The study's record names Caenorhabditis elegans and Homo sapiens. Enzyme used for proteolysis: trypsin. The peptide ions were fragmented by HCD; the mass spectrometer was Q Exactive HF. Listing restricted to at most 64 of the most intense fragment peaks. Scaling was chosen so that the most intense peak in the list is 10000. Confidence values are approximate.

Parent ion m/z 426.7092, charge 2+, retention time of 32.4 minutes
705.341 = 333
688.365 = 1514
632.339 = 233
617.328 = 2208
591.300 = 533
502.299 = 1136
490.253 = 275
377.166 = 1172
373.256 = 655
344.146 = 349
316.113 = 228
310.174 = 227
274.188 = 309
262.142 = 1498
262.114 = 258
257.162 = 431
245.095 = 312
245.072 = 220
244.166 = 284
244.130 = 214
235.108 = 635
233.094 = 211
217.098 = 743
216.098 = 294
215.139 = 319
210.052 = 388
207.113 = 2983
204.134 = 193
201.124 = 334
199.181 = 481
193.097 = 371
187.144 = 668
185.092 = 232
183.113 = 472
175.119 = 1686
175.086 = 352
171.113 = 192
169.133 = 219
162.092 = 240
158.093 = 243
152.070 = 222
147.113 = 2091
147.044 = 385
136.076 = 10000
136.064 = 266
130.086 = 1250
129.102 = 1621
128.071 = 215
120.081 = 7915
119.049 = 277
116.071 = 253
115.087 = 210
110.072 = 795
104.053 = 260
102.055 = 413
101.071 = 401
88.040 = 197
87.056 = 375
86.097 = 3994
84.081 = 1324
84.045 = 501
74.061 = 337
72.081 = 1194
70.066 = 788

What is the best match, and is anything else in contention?
* FNTLDDK | 99%

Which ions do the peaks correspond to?
120.08 (imm(F)), 86.10 (imm(L/I)), 147.11 (y1), 129.10 (y1-H2O), 262.14 (y2), 84.08 (imm(K-NH3)), 130.09 (y1-NH3), 377.17 (y3), 591.30 (y5), 87.06 (imm(N)), 344.15 (int LDD), 74.06 (imm(T)), 705.34 (y6), 245.10 (b2-NH3), 490.25 (y4), 244.13 (y2-H2O), 88.04 (imm(D))

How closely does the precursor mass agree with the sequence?
The calculated m/z is 426.7085, so the error is +1.6 ppm.

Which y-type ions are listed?
y1, y2, y3, y4, y5 and y6.